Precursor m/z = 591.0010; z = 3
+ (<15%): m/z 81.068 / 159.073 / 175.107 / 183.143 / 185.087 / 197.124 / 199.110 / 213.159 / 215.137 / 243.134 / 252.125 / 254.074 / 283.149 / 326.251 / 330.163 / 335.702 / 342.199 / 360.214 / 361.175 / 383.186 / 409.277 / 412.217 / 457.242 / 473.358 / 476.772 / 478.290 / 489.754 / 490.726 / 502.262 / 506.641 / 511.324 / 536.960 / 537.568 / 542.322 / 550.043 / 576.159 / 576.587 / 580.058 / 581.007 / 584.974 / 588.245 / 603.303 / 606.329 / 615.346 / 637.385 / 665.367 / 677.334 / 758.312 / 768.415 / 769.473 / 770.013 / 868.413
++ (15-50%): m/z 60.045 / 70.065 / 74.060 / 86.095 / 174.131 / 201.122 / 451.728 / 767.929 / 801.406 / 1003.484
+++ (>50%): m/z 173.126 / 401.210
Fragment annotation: y4 at 502.26 | y5 at 603.30 | y7 at 801.41 | y7++ at 401.21 | y8++ at 451.73 | y11++ at 615.35 | b2 at 201.12 | b3 at 330.16 | b5 at 542.32 | y11-H2O++ at 606.33 | b6-H2O at 637.39 | a1 at 60.05 | a2 at 173.13 | LV internal at 213.16 | LT internal at 215.14 | IE internal at 243.13 | ELV internal at 342.20 | immonium P at 70.07 | immonium T at 74.06 | immonium L/I at 86.10 | a2 M+1 at 174.13
Peptide: SIELVLLTTPTTPTER - 90%
Formula: C78H135N19O27
Error: +2.1 ppm
Explained intensity: 56%
Cleavages seen: 7 of 15
From protein: Indole-3-glycerol phosphate lyase (L484_012558, W9QCL1)
Protein positions: 220-235
Residues whose order the peaks leave open: S1-I2, L4-V5, L6-T8, P10-T11, P13-R16

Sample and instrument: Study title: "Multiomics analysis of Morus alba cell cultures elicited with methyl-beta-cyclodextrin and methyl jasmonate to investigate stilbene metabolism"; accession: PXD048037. Sample origin: Morus alba. Conditions of this sample: material: suspension culture cells; extract: total protein, phenol extraction, tryptic digest. Cleaved with trypsin. Acquisition details: instrument 6550 iFunnel Q-TOF LC/MS, fragmentation CID.